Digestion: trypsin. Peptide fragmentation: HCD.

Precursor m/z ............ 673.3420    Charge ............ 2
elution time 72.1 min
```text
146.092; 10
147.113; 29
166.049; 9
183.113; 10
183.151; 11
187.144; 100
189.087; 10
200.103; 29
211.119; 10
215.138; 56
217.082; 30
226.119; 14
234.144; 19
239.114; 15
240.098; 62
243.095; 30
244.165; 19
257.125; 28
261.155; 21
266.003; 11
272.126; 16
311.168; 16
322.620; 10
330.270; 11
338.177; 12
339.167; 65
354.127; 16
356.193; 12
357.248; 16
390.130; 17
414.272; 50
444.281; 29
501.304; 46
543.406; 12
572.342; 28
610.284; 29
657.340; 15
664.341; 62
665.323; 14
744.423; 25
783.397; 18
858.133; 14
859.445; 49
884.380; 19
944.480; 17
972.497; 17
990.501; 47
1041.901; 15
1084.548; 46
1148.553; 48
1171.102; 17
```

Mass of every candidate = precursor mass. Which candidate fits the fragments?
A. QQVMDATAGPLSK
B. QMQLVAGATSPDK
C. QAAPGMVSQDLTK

A fits best. Matching the b and y ions to the spectrum gives 10 for A, 2 for B and 2 for C.

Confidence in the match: 0.99
Fragment assignments:
147.11: y1
226.12: internal-AGP
234.14: y2
239.11: b2-H2O
240.10: b2-NH3
257.13: b2
338.18: b3-H2O
339.17: b3-NH3
356.19: b3
444.28: y4
501.30: y5
572.34: y6
664.34: precursor-H2O(2+)
744.42: y8
859.45: y9
884.38: b9-H2O
972.50: y10-H2O
990.50: y10